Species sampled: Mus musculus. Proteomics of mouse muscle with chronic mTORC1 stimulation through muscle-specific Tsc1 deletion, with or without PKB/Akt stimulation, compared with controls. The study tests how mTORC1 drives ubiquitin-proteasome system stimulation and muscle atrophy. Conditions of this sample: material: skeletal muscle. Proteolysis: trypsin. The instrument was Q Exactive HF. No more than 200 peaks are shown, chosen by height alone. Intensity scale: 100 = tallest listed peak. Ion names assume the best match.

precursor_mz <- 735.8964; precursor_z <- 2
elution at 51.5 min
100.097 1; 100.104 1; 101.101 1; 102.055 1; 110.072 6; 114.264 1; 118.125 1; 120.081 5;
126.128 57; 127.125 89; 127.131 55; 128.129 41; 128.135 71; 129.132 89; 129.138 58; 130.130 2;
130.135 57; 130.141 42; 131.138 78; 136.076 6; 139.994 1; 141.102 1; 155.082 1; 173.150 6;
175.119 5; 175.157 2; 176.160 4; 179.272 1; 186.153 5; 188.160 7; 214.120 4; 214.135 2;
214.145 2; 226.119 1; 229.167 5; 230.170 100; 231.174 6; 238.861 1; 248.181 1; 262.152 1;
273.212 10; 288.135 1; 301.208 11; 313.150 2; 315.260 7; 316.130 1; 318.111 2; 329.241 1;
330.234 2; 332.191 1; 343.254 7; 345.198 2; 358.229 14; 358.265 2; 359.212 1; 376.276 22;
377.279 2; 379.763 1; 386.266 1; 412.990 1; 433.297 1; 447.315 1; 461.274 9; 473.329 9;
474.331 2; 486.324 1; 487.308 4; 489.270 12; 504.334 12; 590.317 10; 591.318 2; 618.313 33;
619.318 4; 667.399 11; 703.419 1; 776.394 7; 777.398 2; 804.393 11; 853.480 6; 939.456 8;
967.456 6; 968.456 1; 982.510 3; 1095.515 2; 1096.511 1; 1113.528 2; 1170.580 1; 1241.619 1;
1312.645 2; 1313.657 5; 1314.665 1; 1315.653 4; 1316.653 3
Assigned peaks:
376.276: y1+ +K(tmt)
504.334: y2+ +Q
667.399: y3+ +Y
853.480: y4+ +W
1170.580: y7+ +GME
301.208: b1+ +(tmt)-A
358.229: b2+ +G
489.270: b3+ +M
618.313: b4+ +E
804.393: b5+ +W
967.456: b6+ +Y
1095.515: b7+ +Q
358.265: y1-H2O+
486.324: y2-H2O+
487.308: y2-NH3+
273.212: a1+
330.234: a2+
461.274: a3+
590.317: a4+
776.394: a5+
939.456: a6+
288.135: int. EW-CO
316.130: int. EW
318.111: int. GME
102.055: Imm-E
136.076: Imm-Y
230.170: intact tag
126.128: tag reporter
127.125: tag reporter
127.131: tag reporter
128.129: tag reporter
128.135: tag reporter
129.132: tag reporter
129.138: tag reporter
130.130: tag reporter
130.135: tag reporter
130.141: tag reporter
131.138: tag reporter
231.174: intact tag isotope
377.279: y1+ isotope
591.318: a4+ isotope
619.318: b4+ isotope
777.398: a5+ isotope
968.456: b6+ isotope
1096.511: b7+ isotope
Candidate: (tmt)-AGMEWYQK(tmt)
Match probability: 99%
Next best: none
PTMs: a TMT 6/10/11-plex tag on the N-terminus and a TMT 6/10/11-plex tag on K8 | Elemental formula: C62[13C]8H105N13[15N]2O17S | Calculated monoisotopic mass: 1469.7743 Da | Share of listed intensity explained: 88% | Species: Mus musculus | Neutral mass: 1469.778 Da | Residues the ladder does not order: none